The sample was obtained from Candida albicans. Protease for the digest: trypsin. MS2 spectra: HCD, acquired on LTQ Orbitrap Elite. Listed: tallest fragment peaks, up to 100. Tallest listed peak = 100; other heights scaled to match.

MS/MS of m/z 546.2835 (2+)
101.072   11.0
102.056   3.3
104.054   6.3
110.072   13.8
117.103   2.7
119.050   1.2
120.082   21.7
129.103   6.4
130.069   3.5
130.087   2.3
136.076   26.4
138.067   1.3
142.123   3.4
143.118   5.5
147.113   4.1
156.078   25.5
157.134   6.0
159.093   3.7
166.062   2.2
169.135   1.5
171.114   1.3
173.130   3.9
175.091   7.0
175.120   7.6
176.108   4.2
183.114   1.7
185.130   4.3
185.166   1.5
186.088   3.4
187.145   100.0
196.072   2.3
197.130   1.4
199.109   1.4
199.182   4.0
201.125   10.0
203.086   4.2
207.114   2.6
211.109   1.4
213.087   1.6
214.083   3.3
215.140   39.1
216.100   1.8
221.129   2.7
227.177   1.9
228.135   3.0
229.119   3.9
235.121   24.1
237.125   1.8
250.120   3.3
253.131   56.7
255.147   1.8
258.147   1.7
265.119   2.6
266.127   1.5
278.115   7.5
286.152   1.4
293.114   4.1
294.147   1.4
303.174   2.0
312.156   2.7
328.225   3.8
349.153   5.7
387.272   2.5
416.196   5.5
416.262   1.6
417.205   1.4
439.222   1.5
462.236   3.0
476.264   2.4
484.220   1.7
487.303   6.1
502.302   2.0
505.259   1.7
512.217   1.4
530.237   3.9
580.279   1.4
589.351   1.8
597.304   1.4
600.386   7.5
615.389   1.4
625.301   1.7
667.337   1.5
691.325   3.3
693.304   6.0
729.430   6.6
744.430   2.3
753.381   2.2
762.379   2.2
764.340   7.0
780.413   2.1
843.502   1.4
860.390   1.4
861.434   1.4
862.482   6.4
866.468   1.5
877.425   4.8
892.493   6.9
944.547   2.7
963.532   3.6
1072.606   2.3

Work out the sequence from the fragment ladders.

Neutral mass 1090.552 Da (precursor m/z 546.2835, 2+).

Series: y; read from: C-terminus; start: water plus a proton (19.018):
y1 156.078: +137.060 = H
y2 253.131: +97.053 = P
y3 416.196: +163.065 = Y
y4 530.237: +114.041 = N
y5 693.304: +163.067 = Y
y6 764.340: +71.036 = A
y7 877.425: +113.085 = L/I
Remaining mass between the last y ion and MH+: 214.13 = a gap (could be L/I + T, in either order)

Reading from the N-terminal end, the b series starts at a proton (1.007):
b2 215.140: +214.133 = a gap (could be L/I + T, in either order)
b3 328.225: +113.085 = L/I

Reading, N- to C-terminus: {214.133}LAYNYPH (unresolved stretches are given as masses). L is written for L/I.

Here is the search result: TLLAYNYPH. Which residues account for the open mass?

Gap 214.133 -> TL (214.132)
Its calculated mass is 1090.545 Da, and the precursor gives 1090.552.

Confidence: very high
Ions assigned: 187.145 a2; 253.131 y2; 215.140 b2; 136.076 immonium Y; 156.078 y1; 235.121 y2-18; 110.072 immonium H; 278.115 internal-YN; 764.340 y6; 157.134 internal-LA-28; 693.304 y5; 349.153 internal-AYN; 416.196 y3; 877.425 y7; 185.130 internal-LA; 199.182 internal-LL-28; 530.237 y4; 328.225 b3; 250.120 internal-YN-28; 462.236 internal-LAYN; 227.177 internal-LL; 512.217 internal-AYNY; 860.390 y7-17; 197.130 b2-18; 138.067 y1-18